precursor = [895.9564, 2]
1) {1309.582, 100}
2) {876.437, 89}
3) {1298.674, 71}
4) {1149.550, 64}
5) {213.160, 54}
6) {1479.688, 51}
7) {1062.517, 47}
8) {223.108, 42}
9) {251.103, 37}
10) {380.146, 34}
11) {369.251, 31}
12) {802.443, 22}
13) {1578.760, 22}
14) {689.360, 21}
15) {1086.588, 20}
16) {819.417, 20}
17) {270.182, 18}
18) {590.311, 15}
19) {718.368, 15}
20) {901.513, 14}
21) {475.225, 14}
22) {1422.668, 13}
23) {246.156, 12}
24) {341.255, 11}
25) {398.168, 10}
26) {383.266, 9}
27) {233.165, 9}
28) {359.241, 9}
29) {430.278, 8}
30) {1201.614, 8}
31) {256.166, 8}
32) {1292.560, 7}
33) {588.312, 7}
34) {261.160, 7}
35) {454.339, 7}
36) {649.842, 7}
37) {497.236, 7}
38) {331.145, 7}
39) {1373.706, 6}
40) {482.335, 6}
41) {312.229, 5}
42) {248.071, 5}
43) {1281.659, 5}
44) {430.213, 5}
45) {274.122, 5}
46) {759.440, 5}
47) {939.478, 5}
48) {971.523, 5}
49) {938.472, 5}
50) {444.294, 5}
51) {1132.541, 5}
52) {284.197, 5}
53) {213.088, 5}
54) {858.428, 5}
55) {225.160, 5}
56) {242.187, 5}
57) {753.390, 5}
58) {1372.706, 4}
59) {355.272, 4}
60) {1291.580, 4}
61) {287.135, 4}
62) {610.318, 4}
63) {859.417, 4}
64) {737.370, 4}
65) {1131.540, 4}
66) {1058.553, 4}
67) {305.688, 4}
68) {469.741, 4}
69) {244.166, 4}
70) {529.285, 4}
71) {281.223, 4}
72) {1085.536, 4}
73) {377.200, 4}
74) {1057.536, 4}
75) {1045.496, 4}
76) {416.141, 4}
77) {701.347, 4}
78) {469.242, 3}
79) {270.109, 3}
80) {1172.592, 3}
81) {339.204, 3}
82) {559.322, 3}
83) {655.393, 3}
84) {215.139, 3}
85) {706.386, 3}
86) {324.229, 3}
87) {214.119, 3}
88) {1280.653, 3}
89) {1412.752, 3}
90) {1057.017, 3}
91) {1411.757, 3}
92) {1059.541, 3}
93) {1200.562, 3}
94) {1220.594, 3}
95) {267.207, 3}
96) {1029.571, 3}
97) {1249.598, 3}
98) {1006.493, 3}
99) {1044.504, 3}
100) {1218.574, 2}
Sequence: IVVGIC[Carbamidomethyl]SWGTQC[Carbamidomethyl]ALAR [high, 99%]
Mods: carbamidomethylation on C6 and carbamidomethylation on C12
Theoretical neutral mass: 1789.8967 Da
Mass error: +0.8 ppm
Share of listed intensity explained: 57%
Backbone bonds with an ion: 13 of 15
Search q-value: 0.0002
Protein match: trypsin (LOC113518463, Q961Y0)
Residues: 221-236
Protein's organism: Galleria mellonella
Residues the ladder does not order: I1-V2, A15-R16
Assignments:
213.160  b2
246.156  y2
248.071  C[Carbamidomethyl]S internal
256.166  VVG internal
270.182  VGI internal
274.122  IC[Carbamidomethyl] internal
287.135  GTQ internal
312.229  b3
331.145  GIC[Carbamidomethyl] internal
341.255  a4
359.241  y3
369.251  b4
430.213  y8-NH3^2+
430.278  y4
454.339  a5
482.335  b5
590.311  y5
701.347  y6-NH3
718.368  y6
819.417  y7
858.428  y8-H2O
859.417  y8-NH3
876.437  y8
1044.504  y9-H2O
1045.496  y9-NH3
1062.517  y9
1131.540  y10-H2O
1132.541  y10-H2O isotope
1149.550  y10
1201.614  b11
1291.580  y11-H2O
1292.560  y11-NH3
1309.582  y11
1422.668  y12
1479.688  y13
1578.760  y14

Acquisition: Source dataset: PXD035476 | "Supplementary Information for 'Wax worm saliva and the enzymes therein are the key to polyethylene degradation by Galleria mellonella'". Organism: Galleria mellonella. Protease for the digest: trypsin. Acquisition instrument: Q Exactive HF.